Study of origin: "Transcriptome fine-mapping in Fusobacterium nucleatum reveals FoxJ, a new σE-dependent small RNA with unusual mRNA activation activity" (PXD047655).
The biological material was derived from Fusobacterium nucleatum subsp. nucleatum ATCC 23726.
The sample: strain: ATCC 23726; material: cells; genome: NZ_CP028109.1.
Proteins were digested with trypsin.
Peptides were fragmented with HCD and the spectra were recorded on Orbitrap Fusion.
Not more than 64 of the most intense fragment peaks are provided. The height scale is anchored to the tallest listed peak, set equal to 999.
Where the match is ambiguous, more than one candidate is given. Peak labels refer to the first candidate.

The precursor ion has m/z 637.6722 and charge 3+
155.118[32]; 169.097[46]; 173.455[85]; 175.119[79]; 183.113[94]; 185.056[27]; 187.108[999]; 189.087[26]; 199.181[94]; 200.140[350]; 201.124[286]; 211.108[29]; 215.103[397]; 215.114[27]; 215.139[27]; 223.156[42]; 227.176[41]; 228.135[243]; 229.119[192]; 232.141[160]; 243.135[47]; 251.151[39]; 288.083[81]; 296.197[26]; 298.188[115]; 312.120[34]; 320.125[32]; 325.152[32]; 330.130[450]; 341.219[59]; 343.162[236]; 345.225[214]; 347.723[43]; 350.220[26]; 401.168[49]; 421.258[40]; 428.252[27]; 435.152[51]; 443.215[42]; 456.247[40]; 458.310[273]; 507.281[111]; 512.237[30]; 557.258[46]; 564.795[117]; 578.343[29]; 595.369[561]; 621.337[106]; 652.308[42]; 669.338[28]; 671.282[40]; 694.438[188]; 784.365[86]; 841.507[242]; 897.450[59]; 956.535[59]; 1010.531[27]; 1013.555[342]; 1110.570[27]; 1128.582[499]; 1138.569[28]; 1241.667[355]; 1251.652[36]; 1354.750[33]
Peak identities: 175.119: y1, 232.141: y2, 345.225: y3, 458.310: y4, 595.369: y5, 298.188: y5^2+, 694.438: y6, 347.723: y6^2+, 841.507: y7, 421.258: y7^2+, 956.535: y8, 1013.555: y9, 507.281: y9^2+, 1128.582: y10, 564.795: y10^2+, 1241.667: y11, 621.337: y11^2+, 1354.750: y12, 215.103: b2, 330.130: b3, 443.215: b4, 557.258: b5, 215.114: y2-NH3, 578.343: y5-NH3, 1110.570: y10-H2O, 312.120: b3-H2O, 187.108: a2, 199.181: internal IL-CO, 200.140: internal LN-CO, 201.124: internal DL-CO, 223.156: internal HI-CO, 227.176: internal IL, 228.135: internal LN, 229.119: internal DL, 251.151: internal HI, 288.083: internal DGD, 320.125: internal GDF, 341.219: internal LNI, 343.162: internal DLN, 350.220: internal VHI, 401.168: internal LDGD, 435.152: internal DGDF, 456.247: internal DLNI
Peptide: DVDLNILDGDFVHIIGR, probability 99%
Mods: none
Elemental formula: C85H135N23O27
Precursor error: +2.6 ppm
Explained intensity: 90%
Protein match: ABC transporter, ATP-binding protein (HMPREF0397_0843, D5RCA8)
Location: 23-39
Organism: Fusobacterium nucleatum
Precursor neutral mass: 1909.995 Da
Order not fixed by the main ion series: D1-V2